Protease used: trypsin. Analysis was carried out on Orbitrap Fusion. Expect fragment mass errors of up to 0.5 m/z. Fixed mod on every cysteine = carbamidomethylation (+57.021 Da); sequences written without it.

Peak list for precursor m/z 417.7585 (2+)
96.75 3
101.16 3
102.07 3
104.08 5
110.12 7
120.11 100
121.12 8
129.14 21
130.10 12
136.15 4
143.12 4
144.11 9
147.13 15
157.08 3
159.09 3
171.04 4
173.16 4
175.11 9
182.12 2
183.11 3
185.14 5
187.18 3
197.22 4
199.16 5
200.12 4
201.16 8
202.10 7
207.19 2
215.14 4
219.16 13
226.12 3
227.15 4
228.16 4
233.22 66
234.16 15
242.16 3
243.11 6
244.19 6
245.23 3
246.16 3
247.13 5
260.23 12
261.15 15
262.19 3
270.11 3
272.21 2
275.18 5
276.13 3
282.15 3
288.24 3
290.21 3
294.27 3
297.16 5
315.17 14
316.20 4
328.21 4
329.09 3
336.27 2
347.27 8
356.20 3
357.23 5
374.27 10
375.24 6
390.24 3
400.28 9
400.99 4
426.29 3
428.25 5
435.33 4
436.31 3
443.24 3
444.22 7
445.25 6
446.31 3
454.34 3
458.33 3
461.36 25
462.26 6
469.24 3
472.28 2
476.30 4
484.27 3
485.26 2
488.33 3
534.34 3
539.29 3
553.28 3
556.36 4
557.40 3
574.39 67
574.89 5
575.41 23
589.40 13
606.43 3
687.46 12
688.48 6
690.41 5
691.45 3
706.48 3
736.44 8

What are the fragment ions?
147.13 -> y(1)+, 260.23 -> y(2)+, 574.39 -> y(5)+, 687.46 -> y(6)+, 261.15 -> b(2)+, 129.14 -> y(1)-H2O+, 556.36 -> y(5)-H2O+, 233.22 -> a(2)+, 374.27 -> y(3)+ or b(3)+, 461.36 -> y(4)+ or b(4)+

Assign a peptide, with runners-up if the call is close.
FIISNLK
Confidence: almost certain

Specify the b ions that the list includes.
b2.

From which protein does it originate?
H(+)-transporting two-sector ATPase (Nmar_1700, A9A2R9), residues 93 to 99.

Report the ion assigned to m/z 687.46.
The identity of the m/z 687.46 peak is y(6)+: the last 6 residues (IISNLK), charge 1+.